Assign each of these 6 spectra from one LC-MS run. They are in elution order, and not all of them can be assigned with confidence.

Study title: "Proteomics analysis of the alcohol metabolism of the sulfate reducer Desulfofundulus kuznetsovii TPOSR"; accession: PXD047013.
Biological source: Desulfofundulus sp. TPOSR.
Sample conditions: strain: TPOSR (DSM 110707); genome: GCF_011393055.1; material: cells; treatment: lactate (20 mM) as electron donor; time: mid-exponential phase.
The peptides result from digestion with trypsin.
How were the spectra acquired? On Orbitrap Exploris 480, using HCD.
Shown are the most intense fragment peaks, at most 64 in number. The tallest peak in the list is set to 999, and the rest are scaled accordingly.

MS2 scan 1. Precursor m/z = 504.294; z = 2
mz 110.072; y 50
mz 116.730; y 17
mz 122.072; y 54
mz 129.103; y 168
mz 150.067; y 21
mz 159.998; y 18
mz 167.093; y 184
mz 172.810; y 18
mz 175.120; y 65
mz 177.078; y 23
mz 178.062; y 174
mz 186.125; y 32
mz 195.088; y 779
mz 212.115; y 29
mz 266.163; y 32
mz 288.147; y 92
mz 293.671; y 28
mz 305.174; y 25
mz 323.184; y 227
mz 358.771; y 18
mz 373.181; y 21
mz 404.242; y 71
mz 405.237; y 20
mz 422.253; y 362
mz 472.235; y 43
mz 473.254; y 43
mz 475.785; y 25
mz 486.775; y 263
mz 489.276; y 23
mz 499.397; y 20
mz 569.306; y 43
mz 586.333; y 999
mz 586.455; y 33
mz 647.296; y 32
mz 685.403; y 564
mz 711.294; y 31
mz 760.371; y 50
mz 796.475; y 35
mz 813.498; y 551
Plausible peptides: {"GHKVPVQSR": 0.99}
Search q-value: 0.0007
Fragment annotation:
mz 110.072; y 50; ion imm. H
mz 116.730; y 17; ion ?
mz 122.072; y 54; ion ?
mz 129.103; y 168; ion ?
mz 150.067; y 21; ion ?
mz 159.998; y 18; ion ?
mz 167.093; y 184; ion a2
mz 172.810; y 18; ion ?
mz 175.120; y 65; ion y1
mz 177.078; y 23; ion b2-H2O
mz 178.062; y 174; ion ?
mz 186.125; y 32; ion ?
mz 195.088; y 779; ion b2
mz 212.115; y 29; ion ?
mz 266.163; y 32; ion int HK
mz 288.147; y 92; ion ?
mz 293.671; y 28; ion y5++
mz 305.174; y 25; ion b3-H2O
mz 323.184; y 227; ion b3
mz 358.771; y 18; ion ?
mz 373.181; y 21; ion y3-NH3
mz 404.242; y 71; ion b4-H2O
mz 405.237; y 20; ion ?
mz 422.253; y 362; ion b4
mz 472.235; y 43; ion ?
mz 473.254; y 43; ion ?
mz 475.785; y 25; ion y8++
mz 486.775; y 263; ion ?
mz 489.276; y 23; ion y4
mz 499.397; y 20; ion ?
mz 569.306; y 43; ion y5-NH3
mz 586.333; y 999; ion y5
mz 586.455; y 33; ion ?
mz 647.296; y 32; ion ?
mz 685.403; y 564; ion y6
mz 711.294; y 31; ion ?
mz 760.371; y 50; ion ?
mz 796.475; y 35; ion y7-NH3
mz 813.498; y 551; ion y7

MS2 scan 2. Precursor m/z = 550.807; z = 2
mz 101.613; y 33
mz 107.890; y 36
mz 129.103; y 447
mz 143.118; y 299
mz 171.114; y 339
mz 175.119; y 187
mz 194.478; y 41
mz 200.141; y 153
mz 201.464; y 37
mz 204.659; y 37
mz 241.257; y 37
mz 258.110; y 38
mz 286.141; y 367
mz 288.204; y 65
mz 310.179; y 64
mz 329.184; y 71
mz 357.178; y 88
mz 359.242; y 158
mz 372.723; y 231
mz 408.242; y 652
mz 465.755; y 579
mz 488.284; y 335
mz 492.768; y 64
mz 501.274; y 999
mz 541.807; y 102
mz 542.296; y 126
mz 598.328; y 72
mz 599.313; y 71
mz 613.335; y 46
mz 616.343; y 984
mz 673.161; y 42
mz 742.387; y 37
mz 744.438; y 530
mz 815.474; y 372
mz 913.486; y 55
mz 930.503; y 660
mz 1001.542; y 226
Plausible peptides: {"VADAKQEALR": 0.99}
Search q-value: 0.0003
Fragment annotation:
mz 101.613; y 33; ion ?
mz 107.890; y 36; ion ?
mz 129.103; y 447; ion ?
mz 143.118; y 299; ion a2
mz 171.114; y 339; ion b2
mz 175.119; y 187; ion y1
mz 194.478; y 41; ion ?
mz 200.141; y 153; ion int AK
mz 201.464; y 37; ion ?
mz 204.659; y 37; ion ?
mz 241.257; y 37; ion ?
mz 258.110; y 38; ion int QE
mz 286.141; y 367; ion b3
mz 288.204; y 65; ion y2
mz 310.179; y 64; ion ?
mz 329.184; y 71; ion a4
mz 357.178; y 88; ion b4
mz 359.242; y 158; ion y3
mz 372.723; y 231; ion y6++
mz 408.242; y 652; ion y7++
mz 465.755; y 579; ion y8++
mz 488.284; y 335; ion y4
mz 492.768; y 64; ion ?
mz 501.274; y 999; ion y9++
mz 541.807; y 102; ion precursor-H2O++
mz 542.296; y 126; ion precursor-NH3++
mz 598.328; y 72; ion y5-H2O
mz 599.313; y 71; ion y5-NH3
mz 613.335; y 46; ion b6
mz 616.343; y 984; ion y5
mz 673.161; y 42; ion ?
mz 742.387; y 37; ion ?
mz 744.438; y 530; ion y6
mz 815.474; y 372; ion y7
mz 913.486; y 55; ion ?
mz 930.503; y 660; ion y8
mz 1001.542; y 226; ion y9

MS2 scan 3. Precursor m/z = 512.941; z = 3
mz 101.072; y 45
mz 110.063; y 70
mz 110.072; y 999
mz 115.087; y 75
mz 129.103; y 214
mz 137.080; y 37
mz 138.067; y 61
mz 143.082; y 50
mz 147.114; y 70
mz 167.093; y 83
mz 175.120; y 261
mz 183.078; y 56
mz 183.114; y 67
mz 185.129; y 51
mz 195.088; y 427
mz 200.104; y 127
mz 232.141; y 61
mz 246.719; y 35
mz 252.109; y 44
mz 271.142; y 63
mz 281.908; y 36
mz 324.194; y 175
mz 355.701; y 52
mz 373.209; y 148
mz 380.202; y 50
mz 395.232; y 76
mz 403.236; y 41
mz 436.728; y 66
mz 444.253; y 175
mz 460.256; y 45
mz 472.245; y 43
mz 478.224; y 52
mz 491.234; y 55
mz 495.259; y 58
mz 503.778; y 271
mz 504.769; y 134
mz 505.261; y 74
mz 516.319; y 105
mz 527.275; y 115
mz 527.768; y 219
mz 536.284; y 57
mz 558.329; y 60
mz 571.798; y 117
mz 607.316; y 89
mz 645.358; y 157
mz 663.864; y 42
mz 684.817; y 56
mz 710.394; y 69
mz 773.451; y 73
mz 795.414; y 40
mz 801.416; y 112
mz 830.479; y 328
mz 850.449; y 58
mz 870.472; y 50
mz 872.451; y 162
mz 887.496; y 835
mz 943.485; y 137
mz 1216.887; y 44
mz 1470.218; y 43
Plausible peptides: {"(pyro)-EVLAAQAANEGKPEK": 0.75}
Fragment annotation:
mz 101.072; y 45; ion imm. Q
mz 110.063; y 70; ion ?
mz 110.072; y 999; ion ?
mz 115.087; y 75; ion ?
mz 129.103; y 214; ion y1-H2O
mz 137.080; y 37; ion ?
mz 138.067; y 61; ion ?
mz 143.082; y 50; ion ?
mz 147.114; y 70; ion y1
mz 167.093; y 83; ion ?
mz 175.120; y 261; ion ?
mz 183.078; y 56; ion ?
mz 183.114; y 67; ion a2
mz 185.129; y 51; ion ?
mz 195.088; y 427; ion ?
mz 200.104; y 127; ion ?
mz 232.141; y 61; ion ?
mz 246.719; y 35; ion ?
mz 252.109; y 44; ion ?
mz 271.142; y 63; ion int AAQ
mz 281.908; y 36; ion ?
mz 324.194; y 175; ion b3
mz 355.701; y 52; ion ?
mz 373.209; y 148; ion y3
mz 380.202; y 50; ion ?
mz 395.232; y 76; ion b4
mz 403.236; y 41; ion ?
mz 436.728; y 66; ion y8++
mz 444.253; y 175; ion ?
mz 460.256; y 45; ion ?
mz 472.245; y 43; ion y9++
mz 478.224; y 52; ion ?
mz 491.234; y 55; ion ?
mz 495.259; y 58; ion ?
mz 503.778; y 271; ion ?
mz 504.769; y 134; ion ?
mz 505.261; y 74; ion ?
mz 516.319; y 105; ion ?
mz 527.275; y 115; ion y10-H2O++
mz 527.768; y 219; ion y10-NH3++
mz 536.284; y 57; ion y10++
mz 558.329; y 60; ion y5
mz 571.798; y 117; ion y11++
mz 607.316; y 89; ion y12++
mz 645.358; y 157; ion ?
mz 663.864; y 42; ion y13++
mz 684.817; y 56; ion ?
mz 710.394; y 69; ion ?
mz 773.451; y 73; ion ?
mz 795.414; y 40; ion ?
mz 801.416; y 112; ion y7
mz 830.479; y 328; ion ?
mz 850.449; y 58; ion b9
mz 870.472; y 50; ion ?
mz 872.451; y 162; ion y8
mz 887.496; y 835; ion ?
mz 943.485; y 137; ion y9
mz 1216.887; y 44; ion ?
mz 1470.218; y 43; ion ?

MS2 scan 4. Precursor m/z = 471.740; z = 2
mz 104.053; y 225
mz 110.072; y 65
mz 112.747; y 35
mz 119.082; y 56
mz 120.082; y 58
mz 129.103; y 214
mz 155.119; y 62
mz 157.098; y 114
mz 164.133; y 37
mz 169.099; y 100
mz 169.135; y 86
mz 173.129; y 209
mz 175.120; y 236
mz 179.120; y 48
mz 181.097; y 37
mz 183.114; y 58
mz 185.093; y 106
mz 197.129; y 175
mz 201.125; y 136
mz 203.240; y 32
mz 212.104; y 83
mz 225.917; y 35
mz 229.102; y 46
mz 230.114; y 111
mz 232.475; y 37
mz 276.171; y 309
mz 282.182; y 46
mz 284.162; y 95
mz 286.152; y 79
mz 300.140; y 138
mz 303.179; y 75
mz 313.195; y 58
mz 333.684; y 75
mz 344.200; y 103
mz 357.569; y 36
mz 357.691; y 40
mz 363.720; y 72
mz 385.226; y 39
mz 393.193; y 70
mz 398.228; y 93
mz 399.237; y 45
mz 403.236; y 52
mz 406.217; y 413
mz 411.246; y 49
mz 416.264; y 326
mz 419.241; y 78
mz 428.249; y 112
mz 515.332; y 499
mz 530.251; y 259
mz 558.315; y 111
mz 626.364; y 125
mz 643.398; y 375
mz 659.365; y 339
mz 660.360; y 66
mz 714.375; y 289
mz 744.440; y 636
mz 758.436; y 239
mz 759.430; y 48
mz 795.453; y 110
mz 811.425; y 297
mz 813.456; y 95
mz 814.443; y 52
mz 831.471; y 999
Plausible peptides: {"MPAIHMSR": 0.99}
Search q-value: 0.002
Fragment annotation:
mz 104.053; y 225; ion imm. M
mz 110.072; y 65; ion imm. H
mz 112.747; y 35; ion ?
mz 119.082; y 56; ion ?
mz 120.082; y 58; ion ?
mz 129.103; y 214; ion ?
mz 155.119; y 62; ion ?
mz 157.098; y 114; ion ?
mz 164.133; y 37; ion ?
mz 169.099; y 100; ion ?
mz 169.135; y 86; ion ?
mz 173.129; y 209; ion ?
mz 175.120; y 236; ion y1
mz 179.120; y 48; ion ?
mz 181.097; y 37; ion ?
mz 183.114; y 58; ion ?
mz 185.093; y 106; ion ?
mz 197.129; y 175; ion ?
mz 201.125; y 136; ion ?
mz 203.240; y 32; ion ?
mz 212.104; y 83; ion ?
mz 225.917; y 35; ion ?
mz 229.102; y 46; ion b2
mz 230.114; y 111; ion ?
mz 232.475; y 37; ion ?
mz 276.171; y 309; ion ?
mz 282.182; y 46; ion int PAI
mz 284.162; y 95; ion ?
mz 286.152; y 79; ion ?
mz 300.140; y 138; ion b3
mz 303.179; y 75; ion ?
mz 313.195; y 58; ion ?
mz 333.684; y 75; ion ?
mz 344.200; y 103; ion ?
mz 357.569; y 36; ion ?
mz 357.691; y 40; ion y6++
mz 363.720; y 72; ion ?
mz 385.226; y 39; ion ?
mz 393.193; y 70; ion y3
mz 398.228; y 93; ion ?
mz 399.237; y 45; ion ?
mz 403.236; y 52; ion ?
mz 406.217; y 413; ion y7++
mz 411.246; y 49; ion ?
mz 416.264; y 326; ion ?
mz 419.241; y 78; ion int PAIH
mz 428.249; y 112; ion ?
mz 515.332; y 499; ion ?
mz 530.251; y 259; ion y4
mz 558.315; y 111; ion ?
mz 626.364; y 125; ion ?
mz 643.398; y 375; ion ?
mz 659.365; y 339; ion ?
mz 660.360; y 66; ion ?
mz 714.375; y 289; ion y6
mz 744.440; y 636; ion ?
mz 758.436; y 239; ion ?
mz 759.430; y 48; ion ?
mz 795.453; y 110; ion ?
mz 811.425; y 297; ion y7
mz 813.456; y 95; ion ?
mz 814.443; y 52; ion ?
mz 831.471; y 999; ion ?

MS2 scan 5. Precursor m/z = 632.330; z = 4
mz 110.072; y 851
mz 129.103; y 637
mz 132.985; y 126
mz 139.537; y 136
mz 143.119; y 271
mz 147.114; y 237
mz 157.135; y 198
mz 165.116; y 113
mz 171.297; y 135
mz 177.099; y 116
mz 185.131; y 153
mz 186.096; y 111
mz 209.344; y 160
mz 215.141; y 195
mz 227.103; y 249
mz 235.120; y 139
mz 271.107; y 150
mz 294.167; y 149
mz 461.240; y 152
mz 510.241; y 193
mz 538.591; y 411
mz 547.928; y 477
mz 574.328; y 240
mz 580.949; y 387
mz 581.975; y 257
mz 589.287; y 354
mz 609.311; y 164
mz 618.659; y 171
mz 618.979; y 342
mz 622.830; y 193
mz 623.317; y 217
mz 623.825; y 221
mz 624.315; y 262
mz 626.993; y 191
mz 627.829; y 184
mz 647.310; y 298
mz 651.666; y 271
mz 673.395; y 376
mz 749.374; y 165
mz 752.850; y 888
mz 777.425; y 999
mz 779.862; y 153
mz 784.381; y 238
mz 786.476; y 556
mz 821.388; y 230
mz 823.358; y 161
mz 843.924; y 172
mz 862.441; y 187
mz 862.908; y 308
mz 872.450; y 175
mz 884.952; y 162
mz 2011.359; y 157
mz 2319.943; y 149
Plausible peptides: {"HRP(ox)QFTPHVDTGDHVIVINAEK": 0.15, "HRPQFTPH(ox)VDTGDHVIVINAEK": 0.10, "HRPQFTP(ox)HVDTGDHVIVINAEK": 0.10}
The site of the modification is ambiguous.
Fragment annotation, taking the likeliest candidate:
mz 110.072; y 851; ion imm. H
mz 129.103; y 637; ion y1-H2O
mz 132.985; y 126; ion ?
mz 139.537; y 136; ion ?
mz 143.119; y 271; ion ?
mz 147.114; y 237; ion y1
mz 157.135; y 198; ion ?
mz 165.116; y 113; ion ?
mz 171.297; y 135; ion ?
mz 177.099; y 116; ion ?
mz 185.131; y 153; ion ?
mz 186.096; y 111; ion ?
mz 209.344; y 160; ion ?
mz 215.141; y 195; ion ?
mz 227.103; y 249; ion ?
mz 235.120; y 139; ion ?
mz 271.107; y 150; ion ?
mz 294.167; y 149; ion b2
mz 461.240; y 152; ion y4
mz 510.241; y 193; ion ?
mz 538.591; y 411; ion ?
mz 547.928; y 477; ion b14+++
mz 574.328; y 240; ion y5
mz 580.949; y 387; ion b15+++
mz 581.975; y 257; ion y16+++
mz 589.287; y 354; ion ?
mz 609.311; y 164; ion ?
mz 618.659; y 171; ion ?
mz 618.979; y 342; ion ?
mz 622.830; y 193; ion ?
mz 623.317; y 217; ion ?
mz 623.825; y 221; ion ?
mz 624.315; y 262; ion ?
mz 626.993; y 191; ion ?
mz 627.829; y 184; ion precursor-H2O++++
mz 647.310; y 298; ion ?
mz 651.666; y 271; ion b17+++
mz 673.395; y 376; ion y6
mz 749.374; y 165; ion ?
mz 752.850; y 888; ion b13++
mz 777.425; y 999; ion ?
mz 779.862; y 153; ion ?
mz 784.381; y 238; ion ?
mz 786.476; y 556; ion y7
mz 821.388; y 230; ion b14++
mz 823.358; y 161; ion ?
mz 843.924; y 172; ion ?
mz 862.441; y 187; ion b7-H2O
mz 862.908; y 308; ion ?
mz 872.450; y 175; ion y16++
mz 884.952; y 162; ion ?
mz 2011.359; y 157; ion ?
mz 2319.943; y 149; ion ?

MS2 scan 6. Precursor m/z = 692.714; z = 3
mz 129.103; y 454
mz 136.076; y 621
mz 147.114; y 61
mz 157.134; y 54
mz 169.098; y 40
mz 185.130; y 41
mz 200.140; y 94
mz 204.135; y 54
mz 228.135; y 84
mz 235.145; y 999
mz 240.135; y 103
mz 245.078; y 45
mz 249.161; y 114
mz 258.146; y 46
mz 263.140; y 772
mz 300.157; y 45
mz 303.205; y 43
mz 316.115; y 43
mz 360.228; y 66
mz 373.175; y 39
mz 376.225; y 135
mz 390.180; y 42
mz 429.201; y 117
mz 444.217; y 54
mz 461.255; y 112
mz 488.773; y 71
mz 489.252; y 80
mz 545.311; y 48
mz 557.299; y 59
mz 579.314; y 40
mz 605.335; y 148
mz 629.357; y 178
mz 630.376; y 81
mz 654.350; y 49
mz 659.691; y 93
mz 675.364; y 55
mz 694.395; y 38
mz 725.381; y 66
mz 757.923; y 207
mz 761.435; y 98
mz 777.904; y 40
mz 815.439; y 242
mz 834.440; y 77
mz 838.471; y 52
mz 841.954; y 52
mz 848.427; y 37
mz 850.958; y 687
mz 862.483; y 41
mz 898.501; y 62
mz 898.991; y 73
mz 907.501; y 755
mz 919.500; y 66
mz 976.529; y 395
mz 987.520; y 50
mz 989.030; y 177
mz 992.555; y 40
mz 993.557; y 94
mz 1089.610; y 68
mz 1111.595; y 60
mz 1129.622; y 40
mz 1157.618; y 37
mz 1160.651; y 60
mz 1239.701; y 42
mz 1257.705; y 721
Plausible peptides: {"VYLVD(-h2o)EKSAIGGTMVRLDK": 0.35, "VYLVDEKS(-h2o)AIGGTMVRLDK": 0.35, "VYLVDE(-h2o)KSAIGGTMVRLDK": 0.20}
The site of the modification is ambiguous.
Fragment annotation, taking the likeliest candidate:
mz 129.103; y 454; ion y1-H2O
mz 136.076; y 621; ion imm. Y
mz 147.114; y 61; ion y1
mz 157.134; y 54; ion int AI-CO
mz 169.098; y 40; ion ?
mz 185.130; y 41; ion int AI
mz 200.140; y 94; ion ?
mz 204.135; y 54; ion ?
mz 228.135; y 84; ion int IGG
mz 235.145; y 999; ion a2
mz 240.135; y 103; ion int EK-H2O
mz 245.078; y 45; ion ?
mz 249.161; y 114; ion ?
mz 258.146; y 46; ion int EK
mz 263.140; y 772; ion b2
mz 300.157; y 45; ion ?
mz 303.205; y 43; ion ?
mz 316.115; y 43; ion ?
mz 360.228; y 66; ion ?
mz 373.175; y 39; ion ?
mz 376.225; y 135; ion b3
mz 390.180; y 42; ion ?
mz 429.201; y 117; ion ?
mz 444.217; y 54; ion ?
mz 461.255; y 112; ion ?
mz 488.773; y 71; ion y9++
mz 489.252; y 80; ion ?
mz 545.311; y 48; ion y10++
mz 557.299; y 59; ion ?
mz 579.314; y 40; ion b11++
mz 605.335; y 148; ion y17+++
mz 629.357; y 178; ion ?
mz 630.376; y 81; ion ?
mz 654.350; y 49; ion ?
mz 659.691; y 93; ion y18+++
mz 675.364; y 55; ion ?
mz 694.395; y 38; ion ?
mz 725.381; y 66; ion ?
mz 757.923; y 207; ion ?
mz 761.435; y 98; ion y6
mz 777.904; y 40; ion ?
mz 815.439; y 242; ion ?
mz 834.440; y 77; ion ?
mz 838.471; y 52; ion ?
mz 841.954; y 52; ion y16-H2O++
mz 848.427; y 37; ion ?
mz 850.958; y 687; ion y16++
mz 862.483; y 41; ion y7
mz 898.501; y 62; ion y17-H2O++
mz 898.991; y 73; ion b17-H2O++
mz 907.501; y 755; ion y17++
mz 919.500; y 66; ion y8
mz 976.529; y 395; ion y9
mz 987.520; y 50; ion b9
mz 989.030; y 177; ion y18++
mz 992.555; y 40; ion ?
mz 993.557; y 94; ion ?
mz 1089.610; y 68; ion y10
mz 1111.595; y 60; ion ?
mz 1129.622; y 40; ion ?
mz 1157.618; y 37; ion b11
mz 1160.651; y 60; ion y11
mz 1239.701; y 42; ion ?
mz 1257.705; y 721; ion ?